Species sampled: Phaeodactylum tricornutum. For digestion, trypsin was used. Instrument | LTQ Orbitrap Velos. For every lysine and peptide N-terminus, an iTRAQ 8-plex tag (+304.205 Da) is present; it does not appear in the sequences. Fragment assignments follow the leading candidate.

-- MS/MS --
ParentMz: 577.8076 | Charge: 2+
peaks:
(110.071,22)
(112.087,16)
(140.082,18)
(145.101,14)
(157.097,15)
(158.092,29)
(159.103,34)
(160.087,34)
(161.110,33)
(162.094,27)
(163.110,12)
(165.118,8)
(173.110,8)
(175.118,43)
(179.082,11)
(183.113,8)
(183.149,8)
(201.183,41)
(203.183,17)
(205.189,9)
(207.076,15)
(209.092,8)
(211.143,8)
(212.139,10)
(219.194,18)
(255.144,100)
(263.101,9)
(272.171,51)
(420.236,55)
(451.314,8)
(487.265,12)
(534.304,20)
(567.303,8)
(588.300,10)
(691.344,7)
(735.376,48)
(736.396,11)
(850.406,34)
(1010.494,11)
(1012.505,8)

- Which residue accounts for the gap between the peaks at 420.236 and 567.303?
  The gap amounts to 147.067; the matching residue is phenylalanine (F) at residue mass 147.068.

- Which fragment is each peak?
  y1 +R 175.118 | y2 +P 272.171 | y4 +SQ 487.265 | y5 +T 588.300 | y6 +F 735.376 | b1 +D 420.236 | b2 +F 567.303 | y1-NH3 158.092 | y2-NH3 255.144 | Imm-R-NH3 112.087

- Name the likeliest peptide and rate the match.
  1) DFTSQPR	95%

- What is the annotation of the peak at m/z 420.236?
  The peak at m/z 420.236 is assigned to b1, which represents the first residue (D), charge 1+.

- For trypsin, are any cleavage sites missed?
  There are none.